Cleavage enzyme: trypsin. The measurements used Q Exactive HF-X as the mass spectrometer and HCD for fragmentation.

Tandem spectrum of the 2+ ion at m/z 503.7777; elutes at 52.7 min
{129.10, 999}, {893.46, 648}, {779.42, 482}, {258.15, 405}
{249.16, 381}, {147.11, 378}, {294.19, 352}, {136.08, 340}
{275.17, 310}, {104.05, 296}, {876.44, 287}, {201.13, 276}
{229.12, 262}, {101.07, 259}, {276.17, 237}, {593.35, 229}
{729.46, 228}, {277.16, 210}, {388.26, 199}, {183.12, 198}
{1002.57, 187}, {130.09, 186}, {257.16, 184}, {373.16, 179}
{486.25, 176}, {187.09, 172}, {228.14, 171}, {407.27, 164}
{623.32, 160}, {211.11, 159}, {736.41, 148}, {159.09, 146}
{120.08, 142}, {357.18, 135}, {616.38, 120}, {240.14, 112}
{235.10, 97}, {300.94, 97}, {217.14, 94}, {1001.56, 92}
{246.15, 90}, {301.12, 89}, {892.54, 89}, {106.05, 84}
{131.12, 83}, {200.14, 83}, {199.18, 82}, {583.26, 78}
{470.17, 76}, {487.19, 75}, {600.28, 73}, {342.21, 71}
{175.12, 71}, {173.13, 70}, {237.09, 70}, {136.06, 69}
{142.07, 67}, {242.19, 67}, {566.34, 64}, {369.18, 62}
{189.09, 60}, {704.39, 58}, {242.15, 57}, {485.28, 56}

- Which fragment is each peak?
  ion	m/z
imm. F	120.08
y1-H2O	129.10
y1-NH3	130.09
y1	147.11
imm. W	159.09
a2	200.14
b2-NH3	211.11
b2	228.14
a3	257.16
y2-NH3	277.16
y2	294.19
internal-NGE	301.12
internal-GEW	373.16
y3	407.27
b5-NH3	583.26
y4	593.35
b5	600.28
y5-H2O	704.39
y6	779.42
y7-NH3	876.44
y7	893.46

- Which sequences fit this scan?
  INGEWLFK
P(correct): 0.99
Alternative assignments: none

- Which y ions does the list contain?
  y1, y2, y3, y4, y6 and y7.